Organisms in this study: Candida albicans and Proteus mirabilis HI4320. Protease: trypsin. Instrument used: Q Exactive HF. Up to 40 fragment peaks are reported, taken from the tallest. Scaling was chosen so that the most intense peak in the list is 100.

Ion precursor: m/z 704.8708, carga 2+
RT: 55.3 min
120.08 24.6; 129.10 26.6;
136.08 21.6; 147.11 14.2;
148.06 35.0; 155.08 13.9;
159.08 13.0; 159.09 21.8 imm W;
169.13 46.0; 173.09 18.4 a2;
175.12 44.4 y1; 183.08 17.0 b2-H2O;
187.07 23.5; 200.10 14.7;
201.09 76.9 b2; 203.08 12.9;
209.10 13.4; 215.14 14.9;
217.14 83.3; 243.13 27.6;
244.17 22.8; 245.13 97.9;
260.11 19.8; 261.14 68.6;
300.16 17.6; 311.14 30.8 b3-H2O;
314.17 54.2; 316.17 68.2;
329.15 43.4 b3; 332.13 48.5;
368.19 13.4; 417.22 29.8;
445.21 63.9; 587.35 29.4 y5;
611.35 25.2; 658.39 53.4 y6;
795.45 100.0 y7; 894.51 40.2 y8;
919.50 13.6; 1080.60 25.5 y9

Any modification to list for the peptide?
No, none to report.

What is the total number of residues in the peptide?
Peptide length = 12 residues.

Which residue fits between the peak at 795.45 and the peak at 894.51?
The spacing of 99.06 matches valine (V), whose residue mass is 99.07.

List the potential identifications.
EAQWVHAALVER, probability 99%

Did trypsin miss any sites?
None present.

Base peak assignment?
Ion: y7. m/z: 795.45. Corresponds to the last 7 residues (HAALVER), charge 1+.

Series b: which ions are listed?
b2 and b3.